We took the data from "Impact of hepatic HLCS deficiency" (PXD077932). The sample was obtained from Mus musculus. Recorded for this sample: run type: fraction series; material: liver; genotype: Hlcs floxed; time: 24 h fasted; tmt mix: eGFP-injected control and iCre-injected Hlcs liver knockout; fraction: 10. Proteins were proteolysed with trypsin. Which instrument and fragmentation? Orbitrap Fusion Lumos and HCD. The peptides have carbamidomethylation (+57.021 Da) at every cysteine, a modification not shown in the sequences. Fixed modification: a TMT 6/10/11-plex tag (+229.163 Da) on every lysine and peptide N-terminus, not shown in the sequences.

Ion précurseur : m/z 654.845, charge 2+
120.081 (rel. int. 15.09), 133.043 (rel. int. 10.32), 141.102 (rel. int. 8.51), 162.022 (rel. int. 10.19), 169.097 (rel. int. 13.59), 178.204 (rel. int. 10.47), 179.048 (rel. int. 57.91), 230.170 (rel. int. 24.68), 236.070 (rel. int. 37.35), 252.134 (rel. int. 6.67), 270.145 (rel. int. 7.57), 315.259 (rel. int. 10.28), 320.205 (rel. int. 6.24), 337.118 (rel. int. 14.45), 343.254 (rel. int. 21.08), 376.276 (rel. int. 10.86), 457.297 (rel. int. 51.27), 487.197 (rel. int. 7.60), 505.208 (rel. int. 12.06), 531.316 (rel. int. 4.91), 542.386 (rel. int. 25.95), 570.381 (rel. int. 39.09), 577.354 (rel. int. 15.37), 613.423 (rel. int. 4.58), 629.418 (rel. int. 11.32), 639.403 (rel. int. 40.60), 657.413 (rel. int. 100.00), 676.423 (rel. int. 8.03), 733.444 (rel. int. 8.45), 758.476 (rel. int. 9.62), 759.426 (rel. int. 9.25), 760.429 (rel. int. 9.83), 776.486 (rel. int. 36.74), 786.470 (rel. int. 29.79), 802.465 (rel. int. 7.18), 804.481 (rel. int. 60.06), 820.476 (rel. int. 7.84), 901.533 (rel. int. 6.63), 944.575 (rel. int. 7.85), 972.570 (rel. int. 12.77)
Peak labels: 120.081 imm(F), 133.043 imm(C(cam)), 141.102 internal PA-CO, 169.097 internal PA, 179.048 y1, 230.170 cleaved tag, 236.070 y2, 252.134 internal PAT-H2O, 270.145 internal PAT, 315.259 a1, 337.118 y3, 343.254 b1, 457.297 b2, 487.197 y5-H2O, 505.208 y5, 542.386 a3, 570.381 b3, 629.418 a4, 639.403 b4-H2O, 657.413 b4, 776.486 a5, 786.470 b5-H2O, 804.481 b5, 901.533 b6, 944.575 a7, 972.570 b7
Likeliest peptide: LNISFPATGC - 99%
Mods: only the fixed ones | Protein match: Small ribosomal subunit protein eS6 (Rps6, P62754) | Termini: one end was not made by the enzyme | Residues whose order the peaks leave open: none